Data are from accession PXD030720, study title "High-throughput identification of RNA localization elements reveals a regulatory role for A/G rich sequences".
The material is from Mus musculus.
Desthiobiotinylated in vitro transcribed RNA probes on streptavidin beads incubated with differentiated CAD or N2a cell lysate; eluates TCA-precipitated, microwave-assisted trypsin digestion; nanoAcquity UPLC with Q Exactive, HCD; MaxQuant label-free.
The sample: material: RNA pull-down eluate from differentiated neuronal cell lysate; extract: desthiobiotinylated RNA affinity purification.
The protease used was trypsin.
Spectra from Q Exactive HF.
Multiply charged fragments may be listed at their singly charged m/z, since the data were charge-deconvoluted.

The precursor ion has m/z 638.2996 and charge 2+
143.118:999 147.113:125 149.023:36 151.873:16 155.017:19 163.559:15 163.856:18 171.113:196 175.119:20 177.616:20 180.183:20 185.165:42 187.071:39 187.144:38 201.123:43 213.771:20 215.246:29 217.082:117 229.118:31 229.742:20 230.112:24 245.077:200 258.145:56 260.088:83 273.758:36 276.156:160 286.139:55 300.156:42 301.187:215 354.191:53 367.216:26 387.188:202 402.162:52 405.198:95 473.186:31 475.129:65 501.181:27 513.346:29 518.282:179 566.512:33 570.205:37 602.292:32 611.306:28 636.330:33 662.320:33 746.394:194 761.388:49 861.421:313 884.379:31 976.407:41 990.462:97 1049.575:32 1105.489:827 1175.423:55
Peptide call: GIDEDDLLEEK, 0.99
Calculated monoisotopic mass: 1274.5878 Da
Mass error: -2.5 ppm
Intensity explained: 75%
Backbone bonds with an ion: 8 of 10
Observed mass: 1274.585 Da
Order not fixed by the main ion series: G1-I2, D6-L7
Annotated peaks:
ion	m/z
a2	143.118
y1	147.113
b2	171.113
int ID-CO	201.123
int DE-CO	217.082
int ID	229.118
int DE	245.077
a3	258.145
y2	276.156
b3	286.139
y3-H2O	387.188
y3	405.198
int IDED	473.186
int DEDD	475.129
y4	518.282
y6	746.394
y7	861.421
y8	990.462
y9	1105.489